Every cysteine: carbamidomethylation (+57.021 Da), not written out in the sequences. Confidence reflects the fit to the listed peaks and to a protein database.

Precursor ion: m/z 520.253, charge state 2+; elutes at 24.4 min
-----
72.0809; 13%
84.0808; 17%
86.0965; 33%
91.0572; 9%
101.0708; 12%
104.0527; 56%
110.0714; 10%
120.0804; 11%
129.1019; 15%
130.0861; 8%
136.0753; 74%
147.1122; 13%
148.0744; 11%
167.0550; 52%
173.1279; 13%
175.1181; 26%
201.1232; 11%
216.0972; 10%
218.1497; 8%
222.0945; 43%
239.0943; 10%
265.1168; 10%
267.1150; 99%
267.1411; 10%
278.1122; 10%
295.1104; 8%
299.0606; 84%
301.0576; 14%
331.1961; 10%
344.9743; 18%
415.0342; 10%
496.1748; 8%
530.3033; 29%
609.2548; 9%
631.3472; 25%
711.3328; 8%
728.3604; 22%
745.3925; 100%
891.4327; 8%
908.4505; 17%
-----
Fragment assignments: 175.1181 (y1), 530.3033 (y5), 631.3472 (y6), 745.3925 (y7), 908.4505 (y8), 295.1104 (b2), 728.3604 (y7-NH3), 891.4327 (y8-NH3), 267.1150 (a2), 216.0972 (int(NT)), 278.1122 (int(YN)), 86.0965 (immonium L/I), 104.0527 (immonium M), 136.0753 (immonium Y)
Ranking:
  MYNTGNIAR	0.99
Chemical formula: C43H70N14O14S
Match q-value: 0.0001
From protein: Olfactomedin-4 (OLFM4, Q6UX06)
Protein positions: 342-350
Protein's organism: Homo sapiens
Measured neutral mass: 1038.491 Da
Cleavage: one end was not made by the enzyme

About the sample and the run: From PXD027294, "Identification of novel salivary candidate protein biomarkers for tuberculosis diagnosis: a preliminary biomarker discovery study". The sample under study is from Homo sapiens. Experimental condition: material: saliva. Proteins were subjected to digestion with trypsin. Peptides were fragmented with HCD and the spectra were recorded on Q Exactive.